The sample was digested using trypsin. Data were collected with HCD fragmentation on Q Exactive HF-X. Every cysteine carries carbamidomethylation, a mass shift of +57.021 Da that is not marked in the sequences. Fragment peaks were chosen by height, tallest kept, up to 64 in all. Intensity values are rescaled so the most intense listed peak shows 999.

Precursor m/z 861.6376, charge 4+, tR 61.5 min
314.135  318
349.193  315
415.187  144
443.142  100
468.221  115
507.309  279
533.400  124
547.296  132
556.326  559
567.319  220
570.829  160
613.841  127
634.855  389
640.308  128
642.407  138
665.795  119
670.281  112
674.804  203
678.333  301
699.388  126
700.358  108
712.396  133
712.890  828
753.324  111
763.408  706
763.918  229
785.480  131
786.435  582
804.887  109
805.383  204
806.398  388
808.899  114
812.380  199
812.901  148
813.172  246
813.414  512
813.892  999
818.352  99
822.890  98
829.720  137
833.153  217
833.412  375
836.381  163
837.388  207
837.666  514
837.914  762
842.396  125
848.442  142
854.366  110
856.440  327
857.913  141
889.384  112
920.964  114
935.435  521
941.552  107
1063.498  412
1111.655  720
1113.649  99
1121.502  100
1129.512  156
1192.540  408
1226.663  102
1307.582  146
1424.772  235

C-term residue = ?
It is lysine (K).

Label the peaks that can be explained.
y14++ 712.890
y11 1111.655
y15++ 763.408
y11++ 556.326
b8 935.435
b9 1063.498
b10 1192.540
b7 806.398
y17++ 856.440
internal PTD 314.135
b3 349.193
b6 678.333
y14 1424.772
y30+++ 1129.512
b11 1307.582
internal TPTD 415.187
b5 547.296
y7 785.480
y12++ 613.841
y5 533.400
b8++ 468.221
y18++ 920.964
b13-H3PO4++ 753.324
y12 1226.663

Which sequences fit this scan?
#1 GER[+6.0201]PTMQEQEDS[+79.9663]EEGETPTDPSAAHDGIVIK[+4.0251] (98%)